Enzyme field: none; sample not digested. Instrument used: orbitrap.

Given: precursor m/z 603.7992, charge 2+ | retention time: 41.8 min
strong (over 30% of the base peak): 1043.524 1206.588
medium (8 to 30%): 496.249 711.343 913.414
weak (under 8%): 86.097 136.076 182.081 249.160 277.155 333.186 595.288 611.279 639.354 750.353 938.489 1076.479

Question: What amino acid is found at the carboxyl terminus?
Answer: That is tyrosine (Y).

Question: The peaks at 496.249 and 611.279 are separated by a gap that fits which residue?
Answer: The observed gap, 115.030, agrees with the residue mass of aspartate (D), 115.027.

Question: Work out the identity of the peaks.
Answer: {"y1 +Y": 182.081, "y4 +ARS": 496.249, "y5 +D": 611.279, "b2 +LY": 277.155, "b5 +YRD": 711.343, "b7 +AR": 938.489, "y6-NH3": 750.353, "y7-NH3": 913.414, "y8-NH3": 1076.479, "a2": 249.160, "precursor-NH3²⁺": 595.288, "precursor": 1206.588, "imm. L/I": 86.097, "imm. Y": 136.076}

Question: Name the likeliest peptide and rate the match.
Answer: LYYRDARSY (99%)

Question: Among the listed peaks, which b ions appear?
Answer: b2, b5 and b7.

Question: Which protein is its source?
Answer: Proteasome subunit beta type-4 (PSMB4, P28070), residues 221 to 229.

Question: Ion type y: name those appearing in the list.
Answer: y1, y4 and y5.

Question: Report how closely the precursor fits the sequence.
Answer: Expected m/z 603.7987; deviation +0.8 ppm.